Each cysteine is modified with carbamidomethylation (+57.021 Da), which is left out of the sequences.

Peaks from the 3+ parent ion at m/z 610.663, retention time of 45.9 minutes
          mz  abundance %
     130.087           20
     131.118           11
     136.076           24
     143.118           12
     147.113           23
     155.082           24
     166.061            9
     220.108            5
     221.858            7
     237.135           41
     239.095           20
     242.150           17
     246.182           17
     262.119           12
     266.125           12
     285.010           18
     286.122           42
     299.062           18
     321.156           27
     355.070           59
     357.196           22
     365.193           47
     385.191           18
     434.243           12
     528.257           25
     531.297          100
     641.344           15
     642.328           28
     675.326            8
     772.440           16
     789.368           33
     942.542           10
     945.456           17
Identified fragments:
147.11 y1
246.18 y2
434.24 y4
531.30 y5
772.44 y7
942.54 y9
237.14 b2
365.19 b3
528.26 b4
675.33 b5
789.37 b6
945.46 b8
130.09 y1-NH3
642.33 y6-NH3
641.34 b11-H2O++
155.08 PG internal
242.15 IQ internal
262.12 FN internal
266.13 HQ internal
286.12 PGM internal
385.19 PGMV internal
136.08 immonium Y
Rank 1: VHQYFNVGLIQPGMVK
Assignment confidence: confident, 99%
Other candidates: nothing close
Modifications: none; Formula: C85H132N22O21S; Explained intensity: 73%; Bond coverage: 12 of 15; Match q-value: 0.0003; Source protein: Complement C3 (C3, A0A9L0RG95); Location: 1536-1551; Species: Equus caballus; Residues the ladder does not order: V1-H2, I10-Q11, G13-M14

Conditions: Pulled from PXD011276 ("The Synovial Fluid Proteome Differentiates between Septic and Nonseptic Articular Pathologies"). Species sampled: Equus caballus. Experimental condition: material: synovial fluid; health: osteochondrosis; extract: ProteoMiner low-abundance protein enrichment, on-bead tryptic digest. The proteins underwent trypsin digestion. The peptides were measured on Q Exactive.